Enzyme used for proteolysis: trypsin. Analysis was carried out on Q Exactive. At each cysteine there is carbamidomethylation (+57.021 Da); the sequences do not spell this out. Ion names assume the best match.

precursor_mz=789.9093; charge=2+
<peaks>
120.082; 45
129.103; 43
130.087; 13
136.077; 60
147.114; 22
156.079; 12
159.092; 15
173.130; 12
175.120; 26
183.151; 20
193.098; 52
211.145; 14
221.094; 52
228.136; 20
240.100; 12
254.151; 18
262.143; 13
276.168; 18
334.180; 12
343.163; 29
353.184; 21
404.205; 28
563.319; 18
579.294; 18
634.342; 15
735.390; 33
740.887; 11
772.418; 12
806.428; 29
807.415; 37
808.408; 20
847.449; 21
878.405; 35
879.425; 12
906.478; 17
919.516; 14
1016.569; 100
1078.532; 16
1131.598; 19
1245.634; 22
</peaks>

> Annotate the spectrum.
147.114 (y1 +K); 262.143 (y2 +D); 634.342 (y6); 735.390 (y7 +T); 806.428 (y8 +A); 919.516 (y9 +L); 1016.569 (y10 +P); 1131.598 (y11 +D); 1245.634 (y12 +N); 221.094 (b2 +GY); 334.180 (b3 +L); 129.103 (y1-H2O); 130.087 (y1-NH3); 193.098 (a2); 183.151 (PL-CO internal); 211.145 (PL internal); 228.136 (LN internal); 343.163 (LND internal); 136.077 (Y immonium)

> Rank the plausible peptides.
{"GYLNDPLATASTIDK": 0.99}

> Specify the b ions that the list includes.
b2 and b3.

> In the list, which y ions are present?
y1, y2, y6, y7, y8, y9, y10, y11 and y12.